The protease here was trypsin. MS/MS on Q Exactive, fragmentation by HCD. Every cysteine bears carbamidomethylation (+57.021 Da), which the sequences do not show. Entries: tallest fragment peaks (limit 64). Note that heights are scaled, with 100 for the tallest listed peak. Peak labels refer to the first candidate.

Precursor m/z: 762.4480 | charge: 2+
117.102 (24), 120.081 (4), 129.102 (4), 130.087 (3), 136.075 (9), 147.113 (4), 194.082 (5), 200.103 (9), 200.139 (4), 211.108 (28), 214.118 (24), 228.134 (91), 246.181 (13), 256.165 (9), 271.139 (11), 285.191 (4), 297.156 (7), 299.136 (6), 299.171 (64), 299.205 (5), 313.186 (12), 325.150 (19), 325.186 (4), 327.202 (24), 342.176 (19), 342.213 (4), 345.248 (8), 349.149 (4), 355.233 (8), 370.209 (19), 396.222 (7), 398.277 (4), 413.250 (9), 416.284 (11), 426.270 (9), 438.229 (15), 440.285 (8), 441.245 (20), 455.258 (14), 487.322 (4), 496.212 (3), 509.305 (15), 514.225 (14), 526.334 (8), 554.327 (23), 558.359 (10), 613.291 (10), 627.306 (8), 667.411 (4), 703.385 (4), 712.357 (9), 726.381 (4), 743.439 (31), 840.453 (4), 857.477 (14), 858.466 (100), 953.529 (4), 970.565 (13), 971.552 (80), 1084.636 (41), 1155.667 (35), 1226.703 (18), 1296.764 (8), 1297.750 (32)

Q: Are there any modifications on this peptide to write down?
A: None to report.

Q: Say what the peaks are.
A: 129.102 [y1-H2O+], 130.087 [y1-NH3+], 147.113 [y1+], 200.139 [a2+], 211.108 [b2-NH3+], 214.118 [AAA internal], 228.134 [b2+], 246.181 [y2+], 256.165 [AAL internal], 271.139 [QAA internal], 299.171 [b3+], 313.186 [AAAV internal], 327.202 [AAAL internal], 342.176 [QAAA internal], 342.213 [a4+], 345.248 [y3+], 370.209 [b4+], 398.277 [y4-H2O+], 413.250 [a5+], 416.284 [y4+], 441.245 [b5+], 487.322 [y5+], 526.334 [a6+], 554.327 [b6+], 558.359 [y6+], 667.411 [b7+], 743.439 [y8+], 840.453 [y9-NH3+], 857.477 [y9+], 970.565 [y10+], 1296.764 [y14+]

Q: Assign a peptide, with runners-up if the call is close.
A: VQAAALINGQAAAVVK [99%]

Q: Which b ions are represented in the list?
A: b2, b3, b4, b5, b6 and b7.

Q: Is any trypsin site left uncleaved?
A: There are none.